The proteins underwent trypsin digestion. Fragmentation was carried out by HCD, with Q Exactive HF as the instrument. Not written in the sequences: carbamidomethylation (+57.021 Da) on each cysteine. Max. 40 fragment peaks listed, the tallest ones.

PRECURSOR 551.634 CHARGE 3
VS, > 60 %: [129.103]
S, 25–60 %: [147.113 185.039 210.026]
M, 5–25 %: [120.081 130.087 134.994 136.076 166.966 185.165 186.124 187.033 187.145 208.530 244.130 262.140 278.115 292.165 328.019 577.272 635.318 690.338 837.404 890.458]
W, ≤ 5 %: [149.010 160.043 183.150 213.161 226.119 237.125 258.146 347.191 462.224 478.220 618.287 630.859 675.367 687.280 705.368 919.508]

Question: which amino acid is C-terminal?
Lysine [K].

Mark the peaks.
y1 +K 147.113
y2 +D 262.140
y4 +TD 478.220
y5 +V 577.272
y6 +K 705.368
y8 +TL 919.508
b6 635.318
y1-H2O 129.103
y1-NH3 130.087
y2-H2O 244.130
b6-NH3 618.287
imm Y 136.076

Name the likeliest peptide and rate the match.
KAGTYNVTLKVTDDK
Est. probability: 99%
Alternative assignments: n/a

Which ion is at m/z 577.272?
For m/z 577.272, the assignment is y5: the last 5 residues (VTDDK), charge 1+.